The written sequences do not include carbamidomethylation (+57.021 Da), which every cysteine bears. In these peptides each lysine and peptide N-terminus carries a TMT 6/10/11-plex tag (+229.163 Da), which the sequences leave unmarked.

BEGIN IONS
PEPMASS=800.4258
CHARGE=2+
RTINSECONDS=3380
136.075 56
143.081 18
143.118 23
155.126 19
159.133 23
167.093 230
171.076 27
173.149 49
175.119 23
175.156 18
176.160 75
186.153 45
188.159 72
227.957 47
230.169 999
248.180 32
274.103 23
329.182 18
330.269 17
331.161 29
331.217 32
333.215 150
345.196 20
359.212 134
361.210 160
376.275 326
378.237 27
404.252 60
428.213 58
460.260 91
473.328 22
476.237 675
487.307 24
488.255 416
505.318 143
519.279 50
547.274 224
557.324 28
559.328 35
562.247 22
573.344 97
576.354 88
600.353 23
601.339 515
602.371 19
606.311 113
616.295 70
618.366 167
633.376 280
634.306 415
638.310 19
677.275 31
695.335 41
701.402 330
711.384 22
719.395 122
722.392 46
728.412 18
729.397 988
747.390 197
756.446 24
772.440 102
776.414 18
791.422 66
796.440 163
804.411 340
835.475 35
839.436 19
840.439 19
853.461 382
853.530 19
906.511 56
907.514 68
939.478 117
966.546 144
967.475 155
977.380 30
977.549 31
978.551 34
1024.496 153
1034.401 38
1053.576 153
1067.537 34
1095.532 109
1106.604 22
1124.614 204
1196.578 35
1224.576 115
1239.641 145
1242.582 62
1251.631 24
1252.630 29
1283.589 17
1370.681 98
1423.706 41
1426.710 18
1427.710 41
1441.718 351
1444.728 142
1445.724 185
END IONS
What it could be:
#1 MDASLGYGAEK 99%
Modifications: only the fixed ones
Calculated monoisotopic mass: 1598.8380 Da
Share of listed intensity explained: 54%
Peak annotations: 376.275 is y1, 505.318 is y2, 576.354 is y3, 633.376 is y4, 796.440 is y5, 853.461 is y6, 966.546 is y7, 1053.576 is y8, 1124.614 is y9, 1239.641 is y10, 361.210 is b1, 476.237 is b2, 547.274 is b3, 634.306 is b4, 747.390 is b5, 804.411 is b6, 967.475 is b7, 1024.496 is b8, 1095.532 is b9, 1224.576 is b10, 487.307 is y2-H2O, 559.328 is y3-NH3, 1106.604 is y9-H2O, 616.295 is b4-H2O, 333.215 is a1, 519.279 is a3, 606.311 is a4, 719.395 is a5, 776.414 is a6, 939.478 is a7, 1067.537 is a9, 1196.578 is a10, 791.422 is precursor-H2O 2+, 274.103 is internal DAS, 329.182 is internal ASLG, 136.075 is immonium Y, 230.169 is cleaved tag

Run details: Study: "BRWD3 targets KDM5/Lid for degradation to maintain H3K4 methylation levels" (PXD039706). The sample derives from Drosophila melanogaster. The sample: material: embryos; time: 18-24 h after egg laying; extract: anti-HA immunoprecipitation; mixed conditions: BRWD3-HA IP and Oregon-R control IP, 3 replicates each. Digestion protease: trypsin. Instrument = Orbitrap Fusion; fragmentation = HCD.